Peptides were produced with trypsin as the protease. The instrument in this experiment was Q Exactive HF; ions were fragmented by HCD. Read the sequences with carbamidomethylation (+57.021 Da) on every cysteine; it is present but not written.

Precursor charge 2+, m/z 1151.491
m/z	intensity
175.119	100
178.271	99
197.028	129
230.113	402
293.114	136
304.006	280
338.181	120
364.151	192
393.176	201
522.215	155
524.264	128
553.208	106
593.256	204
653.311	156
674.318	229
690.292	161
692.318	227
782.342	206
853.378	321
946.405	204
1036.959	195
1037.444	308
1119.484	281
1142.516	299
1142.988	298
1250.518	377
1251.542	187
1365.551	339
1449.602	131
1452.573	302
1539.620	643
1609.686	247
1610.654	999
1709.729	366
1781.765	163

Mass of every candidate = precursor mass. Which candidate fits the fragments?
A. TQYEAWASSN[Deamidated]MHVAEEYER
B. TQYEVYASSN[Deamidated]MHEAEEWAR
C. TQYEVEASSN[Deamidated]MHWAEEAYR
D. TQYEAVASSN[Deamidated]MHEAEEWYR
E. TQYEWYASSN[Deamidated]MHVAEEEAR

Choose D, TQYEAVASSN[Deamidated]MHEAEEWYR.

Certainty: almost certain
Peak annotations: 175.119 is y1 | 338.181 is y2 | 524.264 is y3 | 653.311 is y4 | 782.342 is y5 | 853.378 is y6 | 1119.484 is y8 | 1250.518 is y9 | 1365.551 is y10 | 1452.573 is y11 | 1539.620 is y12 | 1610.654 is y13 | 1709.729 is y14 | 230.113 is b2 | 393.176 is b3 | 522.215 is b4 | 593.256 is b5 | 692.318 is b6 | 1449.602 is b13 | 946.405 is y16-H2O^2 | 674.318 is b6-H2O | 1142.988 is prec-NH3^2 | 293.114 is int YE | 364.151 is int YEA